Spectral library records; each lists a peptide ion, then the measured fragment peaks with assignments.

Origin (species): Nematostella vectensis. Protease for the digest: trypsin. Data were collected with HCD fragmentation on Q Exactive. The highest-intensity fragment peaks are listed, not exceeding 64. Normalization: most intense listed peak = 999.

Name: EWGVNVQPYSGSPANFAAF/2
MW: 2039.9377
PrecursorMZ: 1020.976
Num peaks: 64
143.082 96 AA internal
159.092 300 Imm-W
166.086 469 y1
169.097 127 PA internal
175.119 127
186.123 317 VN-CO internal
191.117 120
199.180 354
214.119 407 VN internal
219.113 205 y2-H2O
228.134 99 VQ internal
237.123 283 y2
262.119 297 NF internal
266.078 210
271.140 402 GVN internal
283.140 737 PAN internal
298.118 220 b2-H2O
316.129 122 b2
331.144 205
333.155 274 ANF internal
342.178 228 NVQ internal
355.140 283 b3-H2O
370.209 103 GVNV internal
373.149 385 b3
402.212 100
426.213 559
430.212 460
454.207 300 b4-H2O
472.217 310 b4
501.245 240 PANFA internal
502.241 232
555.252 211
568.253 244 b5-H2O
569.245 323
572.285 250 PANFAA internal
586.262 272 b5
640.309 96 y6
667.319 999 b6-H2O
668.311 572 b6-NH3
685.329 579 b6
702.343 104
714.331 259
716.333 96
732.334 110
737.365 535 y7
774.341 328
795.376 305 b7-H2O
796.360 615 b7-NH3
813.394 757 b7
830.417 277
886.377 97
893.423 106 b8-NH3
904.393 272
921.407 637
975.424 275
992.444 390
1032.441 186
1040.483 342
1063.492 384
1077.546 98
1078.556 348
1228.560 759 y12
1304.585 123 b12
1686.812 187
Match confidence: 99%

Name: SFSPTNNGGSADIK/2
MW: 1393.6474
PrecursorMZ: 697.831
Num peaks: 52
97.935 37
120.081 134 Imm-F
129.102 256 y1-H2O
130.086 98 y1-NH3
136.076 72
147.113 342 y1
157.097 74 SP-CO internal
157.132 16
162.091 18
171.113 89 PT-CO internal
185.092 38 SP internal
187.108 23
199.107 128 PT internal
203.066 19
207.113 999 a2
235.108 586 b2
242.186 70 y2-H2O
257.087 15
260.197 619 y2
268.129 19 SPT-H2O internal
286.140 23 SPT internal
295.140 17 PTN-H2O internal
304.129 31 b3-H2O
313.153 37 PTN internal
322.140 146 b3
375.225 59 y3
446.262 20 y4
450.157 20
480.225 18 y10-NH3 2+
502.188 20
528.258 69 y11-H2O 2+
528.750 103 y11-NH3 2+
533.293 19 y5
537.265 657 y11 2+
563.257 28
571.775 209 y12-H2O 2+
580.781 238 y12 2+
590.311 37 y6
647.332 246 y7
761.376 172 y8
766.288 17
797.300 38
814.331 220
858.394 36 y9-NH3
875.421 230 y9
883.350 37
901.366 39
959.454 33
976.466 167 y10
1056.510 23
1073.517 332 y11
1160.552 178 y12
Match confidence: 99%